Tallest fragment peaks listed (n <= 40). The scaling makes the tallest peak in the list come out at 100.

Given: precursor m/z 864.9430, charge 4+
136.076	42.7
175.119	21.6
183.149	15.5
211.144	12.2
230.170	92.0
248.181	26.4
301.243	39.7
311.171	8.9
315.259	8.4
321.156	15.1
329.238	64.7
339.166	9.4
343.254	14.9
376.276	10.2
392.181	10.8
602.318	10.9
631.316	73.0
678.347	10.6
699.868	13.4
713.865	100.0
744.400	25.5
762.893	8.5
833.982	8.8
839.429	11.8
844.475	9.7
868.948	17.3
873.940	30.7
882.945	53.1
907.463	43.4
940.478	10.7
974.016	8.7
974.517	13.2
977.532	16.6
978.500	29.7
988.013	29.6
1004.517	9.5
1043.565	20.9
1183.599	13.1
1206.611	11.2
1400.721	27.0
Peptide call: [+229.1629]-GPSGSGGSRPGASAAPPGSPIYLDLAYLPSGGSAR
ID confidence: 90%
Modified residues: a TMT 6/10/11-plex tag on the N-terminus
Elemental formula: C148[13C]4H239N42[15N]O49
Precursor error: -6.0 ppm
Share of listed intensity explained: 65%
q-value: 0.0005
Ion assignments: y1 175.119, y7 631.316, y8 744.400, y9 907.463, y10 978.500, y12 1206.611, b14++ 678.347, b15++ 713.865, b18++ 839.429, b19++ 882.945, b21++ 988.013, b24++ 1183.599, b19-H2O++ 873.940, int. PI-CO 183.149, int. PI 211.144, int. PPGS 339.166, int. YLD 392.181, int. PIYLD 602.318, Imm-Y 136.076, cleaved tag 230.170

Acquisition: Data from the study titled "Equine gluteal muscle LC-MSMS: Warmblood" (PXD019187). Biological source: Equus caballus. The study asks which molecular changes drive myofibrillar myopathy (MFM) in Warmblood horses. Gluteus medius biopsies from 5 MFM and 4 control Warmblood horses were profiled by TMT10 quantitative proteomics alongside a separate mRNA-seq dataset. Recorded for this sample: strain: Warmblood; material: gluteus medius muscle; mixed groups: myofibrillar myopathy and control horses in one TMT10 set; extract: RIPA buffer protein extract, tryptic peptides. Digestion was done with trypsin. Note that the instrument was Q Exactive HF.